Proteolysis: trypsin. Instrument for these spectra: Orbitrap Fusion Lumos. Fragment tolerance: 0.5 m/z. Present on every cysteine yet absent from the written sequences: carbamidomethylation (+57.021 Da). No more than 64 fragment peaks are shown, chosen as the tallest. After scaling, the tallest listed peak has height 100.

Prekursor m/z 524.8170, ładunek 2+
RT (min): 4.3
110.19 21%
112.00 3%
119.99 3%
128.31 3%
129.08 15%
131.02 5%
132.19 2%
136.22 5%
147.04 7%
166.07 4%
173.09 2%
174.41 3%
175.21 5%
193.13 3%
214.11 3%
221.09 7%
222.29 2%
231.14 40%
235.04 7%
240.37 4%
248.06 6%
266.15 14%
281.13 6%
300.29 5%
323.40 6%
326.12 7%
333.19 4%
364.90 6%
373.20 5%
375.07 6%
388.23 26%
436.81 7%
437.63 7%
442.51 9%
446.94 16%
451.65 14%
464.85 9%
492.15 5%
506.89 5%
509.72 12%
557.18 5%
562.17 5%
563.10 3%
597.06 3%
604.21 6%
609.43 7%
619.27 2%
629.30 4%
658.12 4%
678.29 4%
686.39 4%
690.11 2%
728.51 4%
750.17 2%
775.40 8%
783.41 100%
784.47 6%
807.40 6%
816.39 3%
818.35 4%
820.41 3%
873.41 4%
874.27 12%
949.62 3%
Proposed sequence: KHPEVLAVR (95%)
Mods: none; Chemical formula: C47H81N15O12; Calculated monoisotopic mass: 1047.6189 Da; Intensity explained: 42%; Bonds covered: 4 of 8; Stretches of unproven order: K1-H2, P3-E4, V5-A7
Annotated peaks: 110.19 (immonium H); 175.21 (y1+); 248.06 (b2-H2O+); 266.15 (b2+); 388.23 (b7++); 451.65 (y8-H2O++); 492.15 (b4+); 775.40 (b7+); 783.41 (y7+); 784.47 (y7+ 13C); 874.27 (b8+)